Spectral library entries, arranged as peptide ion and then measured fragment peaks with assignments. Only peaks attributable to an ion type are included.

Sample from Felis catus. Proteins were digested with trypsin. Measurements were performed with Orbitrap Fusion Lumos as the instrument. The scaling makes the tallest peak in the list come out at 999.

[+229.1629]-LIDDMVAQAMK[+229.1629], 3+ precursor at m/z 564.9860
101.071 / 46 = immonium Q
104.053 / 107 = immonium M
200.102 / 94 = int(AQ)
230.170 / 135 = intact tag
271.139 / 38 = int(AQA)
315.259 / 27 = a1
343.254 / 42 = b1
376.275 / 402 = y1
456.337 / 46 = b2
507.316 / 499 = y2
571.364 / 77 = b3
578.353 / 502 = y3
686.392 / 844 = b4
689.386 / 91 = y4-NH3
706.411 / 150 = y4
777.448 / 163 = y5
789.436 / 44 = a5
817.432 / 999 = b5
888.503 / 48 = a6
916.500 / 248 = b6
987.536 / 150 = b7
How sure: secure, 99%